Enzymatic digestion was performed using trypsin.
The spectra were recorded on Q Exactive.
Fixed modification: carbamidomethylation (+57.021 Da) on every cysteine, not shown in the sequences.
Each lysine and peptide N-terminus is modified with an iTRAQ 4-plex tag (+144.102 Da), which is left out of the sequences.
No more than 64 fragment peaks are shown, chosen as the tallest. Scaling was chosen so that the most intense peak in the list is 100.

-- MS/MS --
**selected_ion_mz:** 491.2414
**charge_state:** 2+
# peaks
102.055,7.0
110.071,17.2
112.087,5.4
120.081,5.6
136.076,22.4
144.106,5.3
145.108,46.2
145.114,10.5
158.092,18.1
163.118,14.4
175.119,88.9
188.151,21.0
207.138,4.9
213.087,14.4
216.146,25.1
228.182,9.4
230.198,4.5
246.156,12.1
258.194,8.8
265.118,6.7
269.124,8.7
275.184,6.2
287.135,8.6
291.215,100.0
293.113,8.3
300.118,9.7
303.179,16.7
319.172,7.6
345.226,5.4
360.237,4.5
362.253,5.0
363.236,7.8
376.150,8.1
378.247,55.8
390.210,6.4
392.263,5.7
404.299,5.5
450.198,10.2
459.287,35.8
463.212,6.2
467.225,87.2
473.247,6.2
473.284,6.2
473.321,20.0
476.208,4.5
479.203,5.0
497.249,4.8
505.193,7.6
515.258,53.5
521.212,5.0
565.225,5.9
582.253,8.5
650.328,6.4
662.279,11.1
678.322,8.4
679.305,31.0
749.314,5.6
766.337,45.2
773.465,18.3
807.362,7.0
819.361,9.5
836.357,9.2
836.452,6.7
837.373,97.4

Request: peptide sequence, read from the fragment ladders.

The 2+ precursor at m/z 491.2414 corresponds to a neutral mass of 980.468 Da.

y series | from C-terminus | start H2O + H+ (19.018):
y1 175.119: +156.101 = R
y3 467.225: +292.106 = possibly E + Y
y4 582.253: +115.028 = D
y5 679.305: +97.052 = P
y6 766.337: +87.032 = S
Gap from the last y ion to MH+: 215.14 = A with the terminal +144.10

The b series is read from the N-terminus and starts from a proton (1.007):
b1 216.146: +215.139 = A with the terminal +144.10
b2 303.179: +87.033 = S
b4 515.258: +212.079 = possibly D + P
b5 678.322: +163.064 = Y
b6 807.362: +129.040 = E
From the last b ion to the whole peptide (MH+ - H2O): 156.10 = R

The matched peptide is ASPDYER, calculated mass 980.469 Da.

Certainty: very strong, 99%
Fragment annotation: E immonium 102.055, R-NH3 immonium 112.087, Y immonium 136.076, tag ion 145.108, y1-NH3+ 158.092, y1+ 175.119, a1+ 188.151, internal-PD 213.087, b1+ 216.146, internal-YE-CO 265.118, a2+ 275.184, y2-NH3+ 287.135, internal-YE 293.113, internal-SPD 300.118, b2+ 303.179, internal-PDY 376.150, y3-NH3+ 450.198, y3+ 467.225, b4-H2O+ 497.249, internal-PDYE 505.193, b4+ 515.258, y4-NH3+ 565.225, y4+ 582.253, a5+ 650.328, y5-NH3+ 662.279, b5+ 678.322, y5+ 679.305, y6-NH3+ 749.314, y6+ 766.337, b6+ 807.362